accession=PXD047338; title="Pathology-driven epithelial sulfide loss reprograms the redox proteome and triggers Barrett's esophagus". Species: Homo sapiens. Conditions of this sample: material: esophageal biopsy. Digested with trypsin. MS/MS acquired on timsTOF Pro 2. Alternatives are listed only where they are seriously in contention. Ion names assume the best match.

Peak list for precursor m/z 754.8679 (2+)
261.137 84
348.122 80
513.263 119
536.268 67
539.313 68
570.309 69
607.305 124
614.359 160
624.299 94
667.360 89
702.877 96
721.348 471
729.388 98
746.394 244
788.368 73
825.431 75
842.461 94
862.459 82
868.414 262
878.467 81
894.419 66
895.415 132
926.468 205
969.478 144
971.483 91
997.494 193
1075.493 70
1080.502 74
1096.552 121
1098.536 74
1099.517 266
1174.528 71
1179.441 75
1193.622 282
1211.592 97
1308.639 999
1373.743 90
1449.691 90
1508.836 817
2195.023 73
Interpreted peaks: {"y(5)": 624.30, "y(6)": 721.35, "y(7)": 868.41, "y(8)": 969.48, "y(10)": 1211.59, "y(11)": 1308.64, "b(7)": 788.37, "y(9)-H2O": 1080.50}
Possible identities:
1. AEPLETFPFDQSK | firm
Modified residues: none
Precursor error: +1.2 ppm
Protein match: Sulfide:quinone oxidoreductase, mitochondrial (SQOR, Q9Y6N5)
Protein positions: 397-409
Protein's organism: Homo sapiens
Precursor neutral mass: 1507.721 Da
Order taken from the database: A1-E2, L4-E5, F9-K13